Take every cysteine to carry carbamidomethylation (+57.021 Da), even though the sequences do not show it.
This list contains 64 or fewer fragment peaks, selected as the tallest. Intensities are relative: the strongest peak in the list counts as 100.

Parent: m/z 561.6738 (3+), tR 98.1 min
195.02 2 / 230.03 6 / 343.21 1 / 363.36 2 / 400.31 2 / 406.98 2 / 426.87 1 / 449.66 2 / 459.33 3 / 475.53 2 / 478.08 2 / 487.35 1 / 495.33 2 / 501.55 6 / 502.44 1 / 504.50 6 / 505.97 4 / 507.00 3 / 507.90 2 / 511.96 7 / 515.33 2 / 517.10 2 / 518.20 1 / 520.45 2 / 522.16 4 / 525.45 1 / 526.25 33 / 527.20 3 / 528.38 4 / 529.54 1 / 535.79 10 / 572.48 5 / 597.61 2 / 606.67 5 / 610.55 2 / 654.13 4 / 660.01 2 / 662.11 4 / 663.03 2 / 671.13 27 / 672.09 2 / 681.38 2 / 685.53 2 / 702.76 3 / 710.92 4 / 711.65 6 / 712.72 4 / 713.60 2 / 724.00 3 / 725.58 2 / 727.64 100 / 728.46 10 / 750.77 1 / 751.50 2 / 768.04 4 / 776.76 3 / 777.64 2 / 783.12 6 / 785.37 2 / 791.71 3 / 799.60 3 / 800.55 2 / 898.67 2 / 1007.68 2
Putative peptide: TQLEEALVNIIALKK
Confidence: near certain
PTMs: none | Explained intensity: 44% | Cleavages seen: 7 of 14 | Protein: Dehydrogenase (mhp144, Q601Q7)
Peaks accounted for: 230.03 b2 | 459.33 y4 | 572.48 y5 | 606.67 y11^2 | 671.13 y12^2 | 727.64 y13^2 | 791.71 y14^2 | 799.60 y7 | 800.55 y7 M+1

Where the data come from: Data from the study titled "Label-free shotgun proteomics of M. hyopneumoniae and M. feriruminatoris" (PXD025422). The study covers Mesomycoplasma hyopneumoniae 232 and Mycoplasma feriruminatoris. Sample conditions: strain: 232; material: cells; medium: Hayflick medium without glucose with 0.5% sodium pyruvate; time: 48 h growth. The proteins were cleaved with trypsin. The peptide ions were fragmented by CID; the mass spectrometer was LTQ Orbitrap Velos. MS2 resolution: low (0.5 m/z tolerance).